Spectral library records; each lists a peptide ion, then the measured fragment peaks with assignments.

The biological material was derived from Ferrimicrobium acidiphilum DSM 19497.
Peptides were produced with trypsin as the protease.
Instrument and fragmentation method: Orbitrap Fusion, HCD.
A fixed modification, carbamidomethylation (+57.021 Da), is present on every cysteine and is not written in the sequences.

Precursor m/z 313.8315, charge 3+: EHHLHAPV
102.055;38 "a1"
110.071;381 "imm(H)"
116.071;41
118.086;67 "y1"
128.910;27
159.221;29
159.494;32
159.524;32
160.787;27
173.382;111
173.401;302
215.139;119 "y2"
221.105;54
223.156;68 "internal-HL-28"
249.098;94 "b2-18"
251.151;85 "internal-HL"
254.134;89
267.110;61 "b2"
268.131;47
295.650;59
296.658;50
304.657;1000
318.655;589 "b5-18(2+)"
326.674;39
327.660;338 "b5(2+)"
349.180;67
354.172;99 "b6-18(2+)"
358.160;49
358.978;43
363.179;61 "b6(2+)"
370.199;56
386.158;279 "b3-18"
387.151;39
404.169;135 "b3"
416.209;46
499.244;140 "b4-18"
517.254;104 "b4"
535.250;61
636.305;108 "b5-18"
654.313;43 "b5"
Confidence: 0.99

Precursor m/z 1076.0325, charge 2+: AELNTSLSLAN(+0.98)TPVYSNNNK
173.386;329
173.405;246
201.087;225 "b2"
216.098;129 "internal-NT"
261.156;149 "y2"
314.171;159 "b3"
383.192;119
576.274;335 "y5"
577.263;137
578.250;155
598.292;238 "b6-18"
694.347;123
711.374;303 "b7-18"
712.368;148
722.295;114
739.340;502 "y6"
740.334;349
741.316;188
799.398;179
918.436;153 "y8-17"
935.461;842 "y8"
937.440;584
1036.509;327 "y9"
1038.486;278
1134.505;135 "y10-17"
1151.539;659 "y10"
1216.599;112 "b12"
1222.576;829 "y11"
1223.572;880 "y11 13C"
1335.657;395 "y12"
1405.672;198 "y13-17"
1422.694;981 "y13"
1423.689;1000 "y13 13C"
1535.776;341 "y14"
1536.766;351 "y14 13C"
1537.795;124
1622.813;316 "y15"
1623.807;383 "y15 13C"
1723.877;147 "y16"
1724.855;122
Confidence: 0.99

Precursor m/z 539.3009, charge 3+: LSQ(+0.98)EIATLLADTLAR
153.754;28
157.133;28
173.395;792
201.123;40 "b2"
215.138;30 "internal-TL"
226.114;34
267.726;33
299.680;36
346.122;43 "internal-SQ(+0.98)E"
359.240;55 "y3"
420.229;70
459.213;58 "b4"
460.289;237 "y4"
530.246;66
572.284;55
573.015;32
575.315;529 "y5"
613.284;72
628.346;63 "y6-18"
631.289;53
646.353;1000 "y6"
646.475;64
703.248;37
708.360;62
726.368;298 "b7-18"
744.372;127 "b7"
759.438;437 "y7"
768.414;51
839.450;149 "b8-18"
857.458;176 "b8"
872.523;84 "y8"
Confidence: 0.95

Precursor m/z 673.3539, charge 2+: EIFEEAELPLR
120.080;58 "imm(F)"
130.068;30
147.112;24
173.399;130
175.089;125
183.148;235
203.084;76
211.143;186
215.138;99 "a2"
243.133;56 "b2"
249.122;34
262.138;42
277.117;66
300.136;36
324.227;51 "internal-LPL"
385.256;70 "y3"
406.162;37 "internal-FEE"
459.223;26
462.218;54
498.339;61 "y4"
568.299;23
571.801;1000
574.246;23
575.297;33
607.317;34
607.822;72
627.381;101 "y5"
698.419;142 "y6"
704.344;53
819.375;221
821.367;28
827.461;204 "y7"
860.480;24
932.456;510
956.504;150 "y8"
1045.543;135
1103.570;212 "y9"
1142.589;264
1213.623;34
1214.650;29
Confidence: 0.99